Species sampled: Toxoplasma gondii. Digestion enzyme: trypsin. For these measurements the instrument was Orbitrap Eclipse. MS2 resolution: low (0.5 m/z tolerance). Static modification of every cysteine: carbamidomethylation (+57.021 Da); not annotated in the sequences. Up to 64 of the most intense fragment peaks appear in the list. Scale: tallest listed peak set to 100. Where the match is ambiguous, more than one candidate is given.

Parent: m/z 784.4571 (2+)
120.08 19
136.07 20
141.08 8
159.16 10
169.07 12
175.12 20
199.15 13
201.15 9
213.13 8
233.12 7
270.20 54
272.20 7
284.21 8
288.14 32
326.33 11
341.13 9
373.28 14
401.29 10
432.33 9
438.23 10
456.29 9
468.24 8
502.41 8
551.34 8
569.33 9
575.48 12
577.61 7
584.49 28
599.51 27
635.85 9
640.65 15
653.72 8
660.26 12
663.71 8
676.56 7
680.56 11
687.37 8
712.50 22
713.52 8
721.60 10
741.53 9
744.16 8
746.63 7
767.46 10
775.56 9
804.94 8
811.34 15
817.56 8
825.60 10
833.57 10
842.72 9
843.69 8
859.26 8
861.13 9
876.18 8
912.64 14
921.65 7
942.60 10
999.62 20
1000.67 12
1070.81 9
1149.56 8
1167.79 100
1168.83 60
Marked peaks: 502.41: y4, 599.51: y5 +P, 712.50: y6 +L, 825.60: y7 +L, 912.64: y8 +S, 999.62: y9 +S, 1070.81: y10 +A, 1167.79: y11 +P, 584.49: y11^2+, 288.14: b3 +SSL, 401.29: b4 +L, 569.33: b6 +PA, 272.20: y2-18, 270.20: b3-18, 551.34: b6-18, 373.28: a4, 175.12: b2 or y1, 775.56: p-18^2+, 713.52: y6 isotope, 1000.67: y9 isotope, 1168.83: y11 isotope
Best candidate: SSLLPASSLLPLVDR
Posterior probability: 99%
Modified residues: none
Elemental formula: C70H122N18O22
Calculated mass: 1566.8981 Da
Precursor error: +1.0 ppm
Explained intensity: 54%
Bond coverage: 9 of 14
Taxon: Toxoplasma gondii
Measured neutral mass: 1566.900 Da